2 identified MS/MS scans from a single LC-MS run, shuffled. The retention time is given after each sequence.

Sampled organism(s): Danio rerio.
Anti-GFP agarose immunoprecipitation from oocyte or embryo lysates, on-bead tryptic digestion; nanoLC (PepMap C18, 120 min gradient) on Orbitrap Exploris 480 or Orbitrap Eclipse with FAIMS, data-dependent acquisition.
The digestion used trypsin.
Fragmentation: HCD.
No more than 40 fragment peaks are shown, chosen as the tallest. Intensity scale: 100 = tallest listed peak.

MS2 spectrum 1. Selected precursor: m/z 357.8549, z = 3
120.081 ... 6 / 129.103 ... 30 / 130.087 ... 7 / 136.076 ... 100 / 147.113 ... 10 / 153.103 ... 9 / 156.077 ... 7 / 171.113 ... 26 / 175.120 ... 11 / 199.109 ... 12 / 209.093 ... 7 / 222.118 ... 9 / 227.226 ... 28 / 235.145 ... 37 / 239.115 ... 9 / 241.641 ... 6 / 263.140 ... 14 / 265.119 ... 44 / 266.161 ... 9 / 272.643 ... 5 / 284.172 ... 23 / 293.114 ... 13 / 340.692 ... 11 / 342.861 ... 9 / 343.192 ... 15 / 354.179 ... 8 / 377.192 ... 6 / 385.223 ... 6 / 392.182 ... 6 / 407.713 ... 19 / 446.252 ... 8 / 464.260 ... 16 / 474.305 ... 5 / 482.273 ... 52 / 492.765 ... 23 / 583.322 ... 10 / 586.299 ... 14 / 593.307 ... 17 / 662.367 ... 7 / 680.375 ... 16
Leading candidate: VYEPTPTHK, 99%
Marked peaks: y(1) = 147.11; y(2) = 284.17; y(3) = 385.22; y(4) = 482.27; y(4)^2 = 241.64; y(5) = 583.32; y(6) = 680.38; y(6)^2 = 340.69; b(2) = 263.14; b(3) = 392.18; y(1)-H2O = 129.10; y(1)-NH3 = 130.09; y(2)-H2O = 266.16; y(4)-H2O = 464.26; y(6)-H2O = 662.37; a(2) = 235.15; internal-PT-CO = 171.11; internal-PT = 199.11; internal-TH = 239.12; internal-YE-CO = 265.12; internal-YE = 293.11; imm. Y = 136.08
RT: 16.4 min

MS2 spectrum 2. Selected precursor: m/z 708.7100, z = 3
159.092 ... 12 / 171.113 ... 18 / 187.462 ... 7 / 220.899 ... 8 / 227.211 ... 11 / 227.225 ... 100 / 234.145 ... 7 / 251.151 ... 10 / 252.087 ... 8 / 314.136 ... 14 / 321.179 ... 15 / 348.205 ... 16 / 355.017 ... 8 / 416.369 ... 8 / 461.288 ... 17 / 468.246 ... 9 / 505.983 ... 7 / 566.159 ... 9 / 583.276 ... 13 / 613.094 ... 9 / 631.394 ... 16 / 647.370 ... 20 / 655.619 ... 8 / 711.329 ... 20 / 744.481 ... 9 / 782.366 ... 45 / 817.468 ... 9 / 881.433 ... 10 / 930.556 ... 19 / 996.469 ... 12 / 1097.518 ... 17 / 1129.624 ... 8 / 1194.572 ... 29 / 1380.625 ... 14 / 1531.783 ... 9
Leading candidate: LGLPLHLWPTDVAQDFSSK, 99%
Marked peaks: y(2) = 234.15; y(3) = 321.18; y(4) = 468.25; y(5) = 583.28; y(6) = 711.33; y(7) = 782.37; y(8) = 881.43; y(9) = 996.47; y(10) = 1097.52; y(11) = 1194.57; y(12) = 1380.63; b(2) = 171.11; b(6) = 631.39; b(7) = 744.48; b(8) = 930.56; internal-LH = 251.15; internal-PTD = 314.14; internal-PLH = 348.21; internal-LPLH = 461.29; internal-PLHLW = 647.37; imm. W = 159.09
RT: 107.2 min